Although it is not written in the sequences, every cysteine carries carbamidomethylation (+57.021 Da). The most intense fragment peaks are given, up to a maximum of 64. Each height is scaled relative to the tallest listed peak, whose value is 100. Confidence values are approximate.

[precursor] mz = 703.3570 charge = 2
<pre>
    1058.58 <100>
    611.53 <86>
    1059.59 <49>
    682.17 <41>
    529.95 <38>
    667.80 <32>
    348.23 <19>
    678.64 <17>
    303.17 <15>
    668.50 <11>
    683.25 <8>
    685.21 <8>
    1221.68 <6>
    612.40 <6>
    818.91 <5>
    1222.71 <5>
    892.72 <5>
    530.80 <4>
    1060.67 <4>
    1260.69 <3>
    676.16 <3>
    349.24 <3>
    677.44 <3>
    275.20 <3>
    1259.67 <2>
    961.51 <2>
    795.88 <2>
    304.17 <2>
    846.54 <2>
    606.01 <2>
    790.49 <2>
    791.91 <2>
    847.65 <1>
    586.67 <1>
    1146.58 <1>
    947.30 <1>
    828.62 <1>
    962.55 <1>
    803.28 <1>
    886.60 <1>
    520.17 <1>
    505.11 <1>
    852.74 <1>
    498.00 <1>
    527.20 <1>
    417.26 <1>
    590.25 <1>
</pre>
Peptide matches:
1. ALYPDYYM[Oxidation]IIK 99%
Mods: oxidation on M8 | Formula: C68H100N12O18S | Precursor error: -0.3 ppm | Bond coverage: 6 of 10 | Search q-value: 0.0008 | Observed mass: 1404.699 Da | Order not fixed by the main ion series: D5-I9
Matched peaks: 348.23: b3; 529.95: y8++; 611.53: y9++; 667.80: y10++; 961.51: y7; 962.55: y7 iso1; 1058.58: y8; 1059.59: y8 iso1; 1146.58: b9; 1221.68: y9; 1222.71: y9 iso1; 1259.67: b10

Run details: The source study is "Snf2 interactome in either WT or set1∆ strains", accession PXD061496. Biological source: Saccharomyces cerevisiae. Proteins were subjected to digestion with trypsin. The measurements were made on Orbitrap Fusion. Fragment masses are of low resolution, good to about 0.5 m/z.